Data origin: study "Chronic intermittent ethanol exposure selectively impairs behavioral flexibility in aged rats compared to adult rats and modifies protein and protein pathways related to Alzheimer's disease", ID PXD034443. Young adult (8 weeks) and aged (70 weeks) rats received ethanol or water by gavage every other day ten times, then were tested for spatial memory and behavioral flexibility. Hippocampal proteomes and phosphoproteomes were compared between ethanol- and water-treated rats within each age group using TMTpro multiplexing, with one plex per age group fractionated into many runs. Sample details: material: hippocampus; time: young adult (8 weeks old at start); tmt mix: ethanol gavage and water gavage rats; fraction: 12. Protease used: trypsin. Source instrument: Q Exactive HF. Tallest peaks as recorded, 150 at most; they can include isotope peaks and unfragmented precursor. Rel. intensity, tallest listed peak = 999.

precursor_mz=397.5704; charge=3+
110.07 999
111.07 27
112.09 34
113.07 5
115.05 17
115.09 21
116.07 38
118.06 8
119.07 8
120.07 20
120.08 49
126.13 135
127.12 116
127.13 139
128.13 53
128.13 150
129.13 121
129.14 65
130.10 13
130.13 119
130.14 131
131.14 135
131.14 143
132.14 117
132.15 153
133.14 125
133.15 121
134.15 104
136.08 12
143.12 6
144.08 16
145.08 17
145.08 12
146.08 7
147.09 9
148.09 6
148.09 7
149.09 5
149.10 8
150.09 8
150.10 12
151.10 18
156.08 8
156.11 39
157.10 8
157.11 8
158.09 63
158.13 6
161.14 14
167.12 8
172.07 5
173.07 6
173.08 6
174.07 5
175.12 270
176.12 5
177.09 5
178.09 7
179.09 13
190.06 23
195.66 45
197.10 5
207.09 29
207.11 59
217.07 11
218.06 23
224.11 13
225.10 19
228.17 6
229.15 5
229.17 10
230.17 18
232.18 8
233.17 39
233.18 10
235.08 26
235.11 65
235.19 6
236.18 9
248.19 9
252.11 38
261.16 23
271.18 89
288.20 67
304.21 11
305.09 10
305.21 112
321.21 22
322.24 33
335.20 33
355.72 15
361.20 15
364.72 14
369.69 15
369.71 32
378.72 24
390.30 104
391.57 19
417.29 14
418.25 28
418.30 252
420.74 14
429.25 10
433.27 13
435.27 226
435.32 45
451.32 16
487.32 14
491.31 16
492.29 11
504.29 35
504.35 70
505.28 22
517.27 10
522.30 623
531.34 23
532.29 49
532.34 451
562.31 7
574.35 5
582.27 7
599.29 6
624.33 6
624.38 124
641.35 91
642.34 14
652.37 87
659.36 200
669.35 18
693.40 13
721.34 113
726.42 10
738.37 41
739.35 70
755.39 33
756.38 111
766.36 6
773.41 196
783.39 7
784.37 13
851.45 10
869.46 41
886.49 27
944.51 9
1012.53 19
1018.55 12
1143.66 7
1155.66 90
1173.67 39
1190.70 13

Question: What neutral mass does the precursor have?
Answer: It comes to 1189.689 Da, via (m/z − 1.00728) × 3.

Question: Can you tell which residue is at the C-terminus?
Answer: Arginine, i.e. R.

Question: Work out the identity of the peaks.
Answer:
175.12 y1 +R
288.20 y2 +L
435.27 y3 +F
522.30 y4 +S
659.36 y5 +H
773.41 y6 +N
418.30 b1 +[TMTpro]-I
532.34 b2 +N
335.20 b3(2+) +H
378.72 b4(2+) +S
157.11 y1-H2O
158.09 y1-NH3
271.18 y2-NH3
418.25 y3-NH3
504.29 y4-H2O
505.28 y4-NH3
641.35 y5-H2O
642.34 y5-NH3
755.39 y6-H2O
756.38 y6-NH3
652.37 b3-NH3
369.71 b4-H2O(2+)
390.30 a1
504.35 a2
391.57 prec-H2O(3+)
1190.70 prec
197.10 internal HS-CO
207.09 internal HS-H2O
207.11 internal SF-CO
224.11 internal NH-CO
225.10 internal HS
233.17 internal FL-CO
235.11 internal SF
252.11 internal NH
261.16 internal FL
110.07 imm(H)
112.09 imm(R-NH3)
120.08 imm(F)
305.21 whole tag
126.13 reporter
127.12 reporter
127.13 reporter
128.13 reporter
128.13 reporter
129.13 reporter
129.14 reporter
130.13 reporter
130.14 reporter
131.14 reporter
131.14 reporter
132.14 reporter
132.15 reporter
133.14 reporter
133.15 reporter
134.15 reporter
111.07 imm(H) isotope
176.12 y1 isotope

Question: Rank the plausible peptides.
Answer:
1. [TMTpro]-INHSFLR (0.99)

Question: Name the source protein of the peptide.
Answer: Serine/threonine-protein phosphatase 2A 55 kDa regulatory subunit B gamma isoform (Ppp2r2c, P97888), residues 10 to 16.